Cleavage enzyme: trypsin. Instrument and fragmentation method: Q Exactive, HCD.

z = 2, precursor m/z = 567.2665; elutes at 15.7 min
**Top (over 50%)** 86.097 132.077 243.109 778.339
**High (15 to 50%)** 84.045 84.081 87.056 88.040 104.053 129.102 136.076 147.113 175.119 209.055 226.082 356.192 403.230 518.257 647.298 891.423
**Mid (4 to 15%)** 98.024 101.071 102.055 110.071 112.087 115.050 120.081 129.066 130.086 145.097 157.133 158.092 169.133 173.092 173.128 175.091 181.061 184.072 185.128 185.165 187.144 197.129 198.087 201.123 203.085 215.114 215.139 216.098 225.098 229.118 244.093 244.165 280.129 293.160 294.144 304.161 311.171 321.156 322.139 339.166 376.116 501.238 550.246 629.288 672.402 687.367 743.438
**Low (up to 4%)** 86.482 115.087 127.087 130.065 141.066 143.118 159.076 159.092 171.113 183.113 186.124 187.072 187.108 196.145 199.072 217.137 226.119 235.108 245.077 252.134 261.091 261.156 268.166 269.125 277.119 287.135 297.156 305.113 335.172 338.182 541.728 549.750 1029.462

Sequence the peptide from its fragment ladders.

The 2+ precursor ion, m/z 567.2665, has neutral mass 1132.518 Da.

Here is the y series, read from the C-terminus and starting from water plus a proton (19.018):
y1 175.119: +156.101 = R
y2 304.161: +129.042 = E
y3 403.230: +99.069 = V
y4 518.257: +115.027 = D
y5 647.298: +129.041 = E
y6 778.339: +131.041 = M
y7 891.423: +113.084 = L/I
Interval from the last y ion to the full peptide (MH+): 242.10 = possibly N + Q (order not shown)

Start at 1.007 (a proton) and follow the b series from the N-terminus:
b2 243.109: +242.102 = possibly N + Q (order not shown)
b3 356.192: +113.083 = L/I

From these steps alone: (242.102 Da)LMEDVER. I and L are not distinguished.

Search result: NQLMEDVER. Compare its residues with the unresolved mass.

Gap 242.102 -> NQ (242.102)
Whole peptide: calculated 1132.518 Da, measured 1132.518.

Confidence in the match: 99%
Peaks accounted for: 175.119 (y_1+ +R); 304.161 (y_2+ +E); 403.230 (y_3+ +V); 518.257 (y_4+ +D); 647.298 (y_5+ +E); 778.339 (y_6+ +M); 891.423 (y_7+ +L); 243.109 (b_2+ +NQ); 356.192 (b_3+ +L); 158.092 (y_1-NH3+); 287.135 (y_2-NH3+); 629.288 (y_5-H2O+); 225.098 (b_2-H2O+); 226.082 (b_2-NH3+); 338.182 (b_3-H2O+); 339.166 (b_3-NH3+); 87.056 (a_1+); 215.114 (a_2+); 201.123 (VE-CO internal); 229.118 (VE internal); 245.077 (ED internal); 261.091 (ME internal); 376.116 (MED internal); 84.045 (Imm-E-H2O); 86.097 (Imm-L/I); 88.040 (Imm-D); 101.071 (Imm-Q); 102.055 (Imm-E); 104.053 (Imm-M); 112.087 (Imm-R-NH3)